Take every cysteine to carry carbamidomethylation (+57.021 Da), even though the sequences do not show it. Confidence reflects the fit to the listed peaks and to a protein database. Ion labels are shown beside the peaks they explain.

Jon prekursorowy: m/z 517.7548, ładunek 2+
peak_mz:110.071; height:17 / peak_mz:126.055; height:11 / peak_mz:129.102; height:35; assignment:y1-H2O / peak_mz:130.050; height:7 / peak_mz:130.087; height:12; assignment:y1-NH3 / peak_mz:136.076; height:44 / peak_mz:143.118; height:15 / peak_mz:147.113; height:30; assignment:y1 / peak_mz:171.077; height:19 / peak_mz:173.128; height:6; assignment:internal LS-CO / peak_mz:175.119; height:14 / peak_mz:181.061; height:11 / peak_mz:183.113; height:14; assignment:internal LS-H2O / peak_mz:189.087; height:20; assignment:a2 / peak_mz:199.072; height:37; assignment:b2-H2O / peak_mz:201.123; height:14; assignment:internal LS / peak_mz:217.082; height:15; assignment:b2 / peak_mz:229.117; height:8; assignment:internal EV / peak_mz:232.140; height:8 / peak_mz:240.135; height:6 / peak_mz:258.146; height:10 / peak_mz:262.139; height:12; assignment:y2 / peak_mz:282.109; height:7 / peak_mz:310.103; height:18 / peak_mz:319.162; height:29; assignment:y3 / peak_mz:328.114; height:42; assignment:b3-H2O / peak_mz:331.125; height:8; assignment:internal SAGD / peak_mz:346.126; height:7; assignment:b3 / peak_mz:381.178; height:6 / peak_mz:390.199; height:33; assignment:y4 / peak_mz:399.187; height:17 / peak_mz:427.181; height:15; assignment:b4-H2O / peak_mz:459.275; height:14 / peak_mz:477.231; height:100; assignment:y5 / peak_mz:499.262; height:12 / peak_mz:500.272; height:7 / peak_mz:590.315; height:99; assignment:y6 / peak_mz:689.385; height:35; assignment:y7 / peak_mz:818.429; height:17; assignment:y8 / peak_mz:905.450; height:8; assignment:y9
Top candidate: ESEVLSAGDK, near certain, 99%
Modified residues: none | Molecular formula: C42H71N11O19 | Calculated monoisotopic mass: 1033.4928 Da | Error: +2.2 ppm | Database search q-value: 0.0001 | Organism: Bombyx mori | Order not fixed by the main ion series: none

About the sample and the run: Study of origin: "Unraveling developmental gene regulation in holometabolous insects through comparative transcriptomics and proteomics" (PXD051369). Sampled organism(s): Bombyx mori. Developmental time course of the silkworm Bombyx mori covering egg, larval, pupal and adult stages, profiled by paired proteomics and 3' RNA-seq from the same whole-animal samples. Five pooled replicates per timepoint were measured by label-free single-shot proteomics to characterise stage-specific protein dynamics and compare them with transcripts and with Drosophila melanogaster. Conditions of this sample: material: whole animal; time: egg, freshly laid (white); stage: egg. The digest was prepared with trypsin. Acquisition details: instrument Orbitrap Exploris 480, fragmentation HCD.